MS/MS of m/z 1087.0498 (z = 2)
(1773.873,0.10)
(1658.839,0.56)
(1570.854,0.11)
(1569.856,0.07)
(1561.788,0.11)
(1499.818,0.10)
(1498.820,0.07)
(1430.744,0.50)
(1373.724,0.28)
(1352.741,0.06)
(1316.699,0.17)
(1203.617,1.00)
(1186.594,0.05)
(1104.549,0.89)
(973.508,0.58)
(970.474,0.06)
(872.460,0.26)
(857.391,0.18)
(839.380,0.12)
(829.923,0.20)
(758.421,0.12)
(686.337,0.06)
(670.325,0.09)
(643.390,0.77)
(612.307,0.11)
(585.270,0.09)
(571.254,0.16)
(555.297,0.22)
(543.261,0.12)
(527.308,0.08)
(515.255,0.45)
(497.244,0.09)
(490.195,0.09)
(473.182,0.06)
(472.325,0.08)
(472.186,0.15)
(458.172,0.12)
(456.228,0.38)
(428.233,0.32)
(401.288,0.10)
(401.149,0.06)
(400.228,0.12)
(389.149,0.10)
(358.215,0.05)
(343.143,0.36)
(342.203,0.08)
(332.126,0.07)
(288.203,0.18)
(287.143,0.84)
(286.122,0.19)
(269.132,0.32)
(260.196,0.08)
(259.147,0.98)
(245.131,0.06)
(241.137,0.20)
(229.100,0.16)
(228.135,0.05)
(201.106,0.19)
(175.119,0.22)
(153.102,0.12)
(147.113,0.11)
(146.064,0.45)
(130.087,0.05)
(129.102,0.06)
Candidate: [+42.0106]-MLLDPMGGIVMTNDGNAILR (confidence 40%)
Precursor neutral mass: 2172.085 Da
Marked peaks: {"175.119": "y1+", "288.203": "y2+", "401.288": "y3+", "472.325": "y4+", "643.390": "y6+", "758.421": "y7+", "872.460": "y8+", "973.508": "y9+", "1104.549": "y10+", "1203.617": "y11+", "1316.699": "y12+", "1373.724": "y13+", "1430.744": "y14+", "1561.788": "y15+", "1658.839": "y16+", "829.923": "y16++", "1773.873": "y17+", "287.143": "b2+", "400.228": "b3+", "515.255": "b4+", "612.307": "b5+", "857.391": "b8+", "970.474": "b9+", "1186.594": "y11-NH3+", "269.132": "b2-H2O+", "497.244": "b4-H2O+", "839.380": "b8-H2O+", "146.064": "a1+", "259.147": "a2+", "201.106": "int. PM-CO", "228.135": "int. GGI", "229.100": "int. PM", "286.122": "int. PMG", "342.203": "int. LLD", "343.143": "int. PMGG", "401.149": "int. DPMG", "456.228": "int. PMGGI", "555.297": "int. PMGGIV"}

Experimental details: Source organism: Homo sapiens. The sample: strain: HEK293T; material: cells; treatment: bait: NME4. Proteolysis was carried out with trypsin. Measured on Q Exactive HF (HCD).